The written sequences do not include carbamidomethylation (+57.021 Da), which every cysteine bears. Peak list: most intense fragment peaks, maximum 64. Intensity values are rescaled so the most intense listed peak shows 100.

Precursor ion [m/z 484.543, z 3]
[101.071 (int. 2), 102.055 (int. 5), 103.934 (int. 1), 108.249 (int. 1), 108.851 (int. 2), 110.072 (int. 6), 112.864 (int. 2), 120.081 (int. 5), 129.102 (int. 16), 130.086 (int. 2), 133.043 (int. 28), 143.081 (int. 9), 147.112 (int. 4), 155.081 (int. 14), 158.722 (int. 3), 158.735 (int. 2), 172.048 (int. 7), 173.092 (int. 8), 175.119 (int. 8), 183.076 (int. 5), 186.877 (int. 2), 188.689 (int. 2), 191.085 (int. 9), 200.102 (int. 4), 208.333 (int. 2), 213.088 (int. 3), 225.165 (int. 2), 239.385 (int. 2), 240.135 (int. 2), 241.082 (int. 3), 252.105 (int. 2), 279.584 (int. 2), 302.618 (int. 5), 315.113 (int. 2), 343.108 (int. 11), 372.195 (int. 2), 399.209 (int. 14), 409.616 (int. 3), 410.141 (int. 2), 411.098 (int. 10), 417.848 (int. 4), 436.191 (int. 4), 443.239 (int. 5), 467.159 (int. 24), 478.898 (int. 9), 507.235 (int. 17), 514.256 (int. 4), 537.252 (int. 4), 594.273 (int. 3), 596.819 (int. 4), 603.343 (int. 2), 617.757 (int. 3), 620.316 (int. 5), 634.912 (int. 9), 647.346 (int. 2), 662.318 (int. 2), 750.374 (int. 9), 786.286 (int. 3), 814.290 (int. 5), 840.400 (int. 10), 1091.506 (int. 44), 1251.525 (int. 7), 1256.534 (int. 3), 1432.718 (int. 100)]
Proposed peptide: EACGGHGYLAM[+15.9949]NR [99%]
Mods: oxidation on M11; Molecular formula: C58H90N20O20S2; Calculated monoisotopic mass: 1450.6082 Da; Bonds covered: 7 of 12; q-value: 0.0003; Protein's organism: Homo sapiens; Precursor neutral mass: 1450.607 Da; Order not fixed by the main ion series: E1-A2, G4-H6, G7-Y8, M11-N12
What each peak is:
[101.071 (int. 2) ?, 102.055 (int. 5) a(1), 103.934 (int. 1) ?, 108.249 (int. 1) ?, 108.851 (int. 2) ?, 110.072 (int. 6) immonium H, 112.864 (int. 2) ?, 120.081 (int. 5) ?, 129.102 (int. 16) ?, 130.086 (int. 2) ?, 133.043 (int. 28) immonium C(cam), 143.081 (int. 9) ?, 147.112 (int. 4) ?, 155.081 (int. 14) ?, 158.722 (int. 3) ?, 158.735 (int. 2) ?, 172.048 (int. 7) ?, 173.092 (int. 8) a(2), 175.119 (int. 8) y(1), 183.076 (int. 5) b(2)-18, 186.877 (int. 2) ?, 188.689 (int. 2) ?, 191.085 (int. 9) ?, 200.102 (int. 4) ?, 208.333 (int. 2) ?, 213.088 (int. 3) ?, 225.165 (int. 2) ?, 239.385 (int. 2) ?, 240.135 (int. 2) ?, 241.082 (int. 3) ?, 252.105 (int. 2) ?, 279.584 (int. 2) ?, 302.618 (int. 5) ?, 315.113 (int. 2) ?, 343.108 (int. 11) b(3)-18, 372.195 (int. 2) y(3)-64, 399.209 (int. 14) ?, 409.616 (int. 3) ?, 410.141 (int. 2) ?, 411.098 (int. 10) ?, 417.848 (int. 4) y(11)(3+), 436.191 (int. 4) y(3), 443.239 (int. 5) ?, 467.159 (int. 24) ?, 478.898 (int. 9) ?, 507.235 (int. 17) y(4), 514.256 (int. 4) ?, 537.252 (int. 4) ?, 594.273 (int. 3) ?, 596.819 (int. 4) ?, 603.343 (int. 2) ?, 617.757 (int. 3) y(11)-17(2+), 620.316 (int. 5) y(5), 634.912 (int. 9) ?, 647.346 (int. 2) ?, 662.318 (int. 2) ?, 750.374 (int. 9) ?, 786.286 (int. 3) ?, 814.290 (int. 5) b(8)-18, 840.400 (int. 10) y(7), 1091.506 (int. 44) y(10), 1251.525 (int. 7) y(11), 1256.534 (int. 3) ?, 1432.718 (int. 100) ?]

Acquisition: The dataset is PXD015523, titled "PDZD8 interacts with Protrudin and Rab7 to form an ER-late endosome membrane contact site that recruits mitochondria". Sample species: Homo sapiens. DSP-crosslinked HCT116 lysates; antibody pull-down on protein G magnetic beads, on-column trypsin digestion, C18 StageTips; 50 cm PepMap column, 140 min gradient, Q Exactive Plus, data-dependent top-10 HCD; MaxQuant/Andromeda peak lists. Sample details: strain: HCT116; material: cells; treatment: DSP crosslinking; extract: immunoprecipitation, on-bead tryptic digest. Proteins were proteolysed with trypsin. The instrument used was Q Exactive Plus. Charge deconvolution was applied to those fragments whose charge was readable.